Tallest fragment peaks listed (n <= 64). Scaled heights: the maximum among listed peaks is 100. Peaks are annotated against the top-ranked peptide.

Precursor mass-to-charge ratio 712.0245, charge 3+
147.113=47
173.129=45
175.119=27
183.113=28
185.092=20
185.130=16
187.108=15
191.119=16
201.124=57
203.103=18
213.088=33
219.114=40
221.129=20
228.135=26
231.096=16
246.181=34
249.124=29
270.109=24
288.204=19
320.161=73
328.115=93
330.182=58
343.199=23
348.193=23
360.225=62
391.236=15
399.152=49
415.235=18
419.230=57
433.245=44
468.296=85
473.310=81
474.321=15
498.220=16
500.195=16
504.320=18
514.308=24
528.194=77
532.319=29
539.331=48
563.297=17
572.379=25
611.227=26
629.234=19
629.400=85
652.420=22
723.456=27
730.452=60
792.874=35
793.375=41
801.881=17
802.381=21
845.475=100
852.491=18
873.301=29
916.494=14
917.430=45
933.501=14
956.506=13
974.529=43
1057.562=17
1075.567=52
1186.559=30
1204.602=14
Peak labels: 147.113 -> y1 | 173.129 -> a2 | 183.113 -> b2-H2O | 185.092 -> PD-CO internal | 185.130 -> AL internal | 191.119 -> FA-CO internal | 201.124 -> b2 | 213.088 -> PD internal | 219.114 -> FA internal | 221.129 -> TF-CO internal | 228.135 -> LN internal | 246.181 -> y2 | 249.124 -> TF internal | 320.161 -> TFA internal | 328.115 -> PDD internal | 330.182 -> b3-H2O | 343.199 -> y3-NH3 | 348.193 -> b3 | 360.225 -> y3 | 391.236 -> a4 | 399.152 -> PDDA internal | 419.230 -> b4 | 433.245 -> TFAL internal | 473.310 -> y4 | 504.320 -> a5 | 514.308 -> b5-H2O | 528.194 -> PDDAE internal | 532.319 -> b5 | 572.379 -> y5 | 629.400 -> y6 | 730.452 -> y7 | 792.874 -> y15-H2O^2 | 793.375 -> y15-NH3^2 | 801.881 -> y15^2 | 802.381 -> y15^2+i | 845.475 -> y8 | 956.506 -> y9-H2O | 1057.562 -> y10-H2O | 1075.567 -> y10 | 1204.602 -> y11
Potential peptides:
- VTFALPDDAETEDTGVLNVK | 0.99
Chemical formula: C93H148N22O35; Calculated mass: 2133.0477 Da; Matched intensity: 72%; Bond coverage: 14 of 19; Source protein: U3 small nucleolar ribonucleoprotein protein MPP10 (MPHOSPH10, O00566); Order taken from the database: V1-T2, P6-A9, T11-E12

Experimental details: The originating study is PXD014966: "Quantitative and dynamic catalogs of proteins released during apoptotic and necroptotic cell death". Sample origin: Homo sapiens. Conditions of this sample: time: 7 h; method: label-free. Proteolytic enzyme: trypsin. Fragmentation: HCD.